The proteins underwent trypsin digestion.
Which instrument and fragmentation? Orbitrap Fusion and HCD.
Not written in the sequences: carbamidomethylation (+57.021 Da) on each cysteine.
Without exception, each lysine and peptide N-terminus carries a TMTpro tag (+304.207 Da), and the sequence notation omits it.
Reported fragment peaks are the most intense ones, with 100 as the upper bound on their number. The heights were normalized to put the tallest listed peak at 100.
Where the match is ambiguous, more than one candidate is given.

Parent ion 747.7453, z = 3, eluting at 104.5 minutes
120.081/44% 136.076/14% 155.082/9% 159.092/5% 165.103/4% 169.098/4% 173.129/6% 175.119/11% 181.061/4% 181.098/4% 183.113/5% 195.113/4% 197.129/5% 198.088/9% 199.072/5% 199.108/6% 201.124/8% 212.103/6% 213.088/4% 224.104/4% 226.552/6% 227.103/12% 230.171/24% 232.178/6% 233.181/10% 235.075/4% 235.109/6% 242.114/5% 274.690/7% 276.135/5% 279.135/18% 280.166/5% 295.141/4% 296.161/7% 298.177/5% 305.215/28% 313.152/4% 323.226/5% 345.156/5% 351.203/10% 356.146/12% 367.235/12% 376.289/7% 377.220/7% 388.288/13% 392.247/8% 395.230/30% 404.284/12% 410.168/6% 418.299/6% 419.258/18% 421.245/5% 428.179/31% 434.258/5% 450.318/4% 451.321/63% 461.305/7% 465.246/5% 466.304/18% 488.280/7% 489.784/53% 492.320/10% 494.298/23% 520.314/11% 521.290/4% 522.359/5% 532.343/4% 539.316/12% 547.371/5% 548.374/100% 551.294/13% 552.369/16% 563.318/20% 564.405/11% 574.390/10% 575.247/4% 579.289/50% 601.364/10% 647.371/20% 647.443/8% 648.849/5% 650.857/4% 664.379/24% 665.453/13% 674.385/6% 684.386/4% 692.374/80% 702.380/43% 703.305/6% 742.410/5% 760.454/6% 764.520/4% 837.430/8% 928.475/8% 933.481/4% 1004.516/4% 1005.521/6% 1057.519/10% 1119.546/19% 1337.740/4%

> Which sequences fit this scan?
NCIPGSADFQSLVPK
How sure: 0.99
Other contenders: none in contention

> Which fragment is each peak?
m/z 451.321: y_1
m/z 548.374: y_2
m/z 274.690: y_2(2+)
m/z 647.443: y_3
m/z 419.258: b_1
m/z 579.289: b_2
m/z 692.374: b_3
m/z 933.481: b_6
m/z 1004.516: b_7
m/z 1119.546: b_8
m/z 551.294: a_2
m/z 664.379: a_3
m/z 224.104: internal-PGS-H2O
m/z 242.114: internal-PGS
m/z 313.152: internal-PGSA
m/z 428.179: internal-PGSAD
m/z 575.247: internal-PGSADF
m/z 120.081: imm(F)
m/z 305.215: tag ion
Apparently also in the isolation window: SFYPEEVSSM[Oxidation]VLTK [z=3] - b_2 539.316, y_2 552.369, y_3 665.453, b_3 702.380, y_4 764.520, b_5 928.475, b_6 1057.519